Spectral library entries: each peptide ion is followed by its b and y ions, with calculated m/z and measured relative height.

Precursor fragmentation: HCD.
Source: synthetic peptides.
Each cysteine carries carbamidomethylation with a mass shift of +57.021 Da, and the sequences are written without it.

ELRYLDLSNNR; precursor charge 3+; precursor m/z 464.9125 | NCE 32
{175.119, 90} y1
{245.622, 20} y4++
{289.162, 80} y2
{302.164, 10} y5++
{399.235, 50} b3
{403.205, 340} y3
{490.237, 999} y4
{562.298, 50} b4
{575.802, 70} y9++
{603.321, 270} y5
{632.344, 30} y10++
{675.382, 40} b5
{718.348, 180} y6
{790.409, 490} b6
{903.493, 40} b7

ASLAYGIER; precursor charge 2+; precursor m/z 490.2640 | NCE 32
{159.076, 130} b2
{175.119, 160} y1
{272.160, 190} b3
{304.162, 40} y2
{319.169, 50} y5++
{343.198, 80} b4
{417.246, 40} y3
{474.267, 529} y4
{637.330, 999} y5
{708.367, 939} y6
{821.452, 200} y7
{908.484, 60} y8

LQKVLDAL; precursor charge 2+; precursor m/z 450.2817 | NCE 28
{132.102, 708} y1
{203.139, 375} y2
{242.150, 583} b2
{318.166, 125} y3
{349.216, 83} b6++
{370.245, 83} b3
{384.734, 416} b7++
{393.740, 83} y7++
{431.250, 83} y4
{469.313, 166} b4
{530.318, 83} y5
{582.397, 208} b5
{658.413, 999} y6
{697.424, 250} b6
{768.461, 458} b7
{786.472, 375} y7

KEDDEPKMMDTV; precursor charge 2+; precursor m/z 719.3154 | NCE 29
{118.086, 250} y1
{219.134, 999} y2
{258.145, 166} b2
{334.161, 83} y3
{373.172, 416} b3
{487.218, 333} b8++
{488.199, 500} b4
{552.739, 250} b9++
{610.252, 999} b10++
{617.241, 916} b5
{714.294, 166} b6
{821.390, 832} y7
{842.389, 416} b7
{950.432, 250} y8
{973.430, 250} b8
{1104.470, 250} b9
{1180.486, 250} y10
{1219.497, 250} b10
{1309.529, 250} y11

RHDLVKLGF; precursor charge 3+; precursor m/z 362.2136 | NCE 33
{147.587, 380} b2++
{166.086, 579} y1
{205.101, 360} b3++
{223.108, 100} y2
{261.643, 50} b4++
{282.181, 40} y5++
{294.167, 290} b2
{409.194, 999} b3
{431.767, 50} b7++
{460.277, 60} b8++
{464.287, 230} y4
{522.278, 350} b4
{563.355, 130} y5
{621.347, 230} b5
{749.442, 70} b6

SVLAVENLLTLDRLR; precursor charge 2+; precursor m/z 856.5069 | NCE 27
{175.119, 230} y1
{187.108, 100} b2
{288.203, 50} y2
{300.192, 170} b3
{371.229, 270} b4
{444.304, 999} y3
{470.297, 100} b5
{557.341, 450} y9++
{706.915, 90} y12++
{713.383, 30} b7
{763.457, 90} y13++
{826.467, 200} b8
{886.547, 40} y7
{939.551, 100} b9
{1040.599, 30} b10
{1268.710, 40} b12
{1537.895, 40} b14